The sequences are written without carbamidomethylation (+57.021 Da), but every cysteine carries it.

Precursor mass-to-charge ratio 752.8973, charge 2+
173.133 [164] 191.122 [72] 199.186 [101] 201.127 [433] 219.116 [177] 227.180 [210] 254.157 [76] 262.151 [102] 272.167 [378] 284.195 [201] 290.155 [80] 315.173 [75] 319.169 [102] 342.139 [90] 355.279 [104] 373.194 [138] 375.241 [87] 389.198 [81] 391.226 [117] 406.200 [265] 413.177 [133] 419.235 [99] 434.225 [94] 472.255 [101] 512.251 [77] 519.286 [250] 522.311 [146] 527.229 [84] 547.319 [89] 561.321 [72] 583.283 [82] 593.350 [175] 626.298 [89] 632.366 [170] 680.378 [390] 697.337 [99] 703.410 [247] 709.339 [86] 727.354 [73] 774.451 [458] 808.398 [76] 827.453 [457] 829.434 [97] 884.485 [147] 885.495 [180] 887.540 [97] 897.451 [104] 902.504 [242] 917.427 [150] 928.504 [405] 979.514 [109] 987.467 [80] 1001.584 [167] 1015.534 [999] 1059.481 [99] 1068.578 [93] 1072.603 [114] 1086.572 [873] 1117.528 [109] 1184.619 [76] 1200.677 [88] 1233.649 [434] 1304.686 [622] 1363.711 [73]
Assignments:
375.241: y3 +LSR
522.311: y4 +F
593.350: y5 +A
680.378: y6 +S
827.453: y7 +F
928.504: y8 +T
1015.534: y9 +S
1086.572: y10 +A
1233.649: y11 +F
1304.686: y12 +A
201.127: b2 +TV
272.167: b3 +A
419.235: b4 +F
254.157: b3-H2O
173.133: a2
191.122: int. AF-CO
219.116: int. AF
290.155: int. AFA
Candidates, best first:
1) TVAFASTFSAFLSR (almost certain)
Mods: none
Precursor mass error: +5.2 ppm

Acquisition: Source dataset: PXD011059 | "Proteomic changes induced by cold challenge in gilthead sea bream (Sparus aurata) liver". Source organism: Sparus aurata. Sample conditions: material: liver (pool of three fish); time: t1 (end of 4-week cooling to 11 °C); medium: experimental feed formulation; setting: recirculating aquaculture system tanks; extract: urea/thiourea/CHAPS protein extract, filter-aided tryptic digest. Peptides were generated by digestion with trypsin. Mass spectrometer used: Q-Tof Ultima.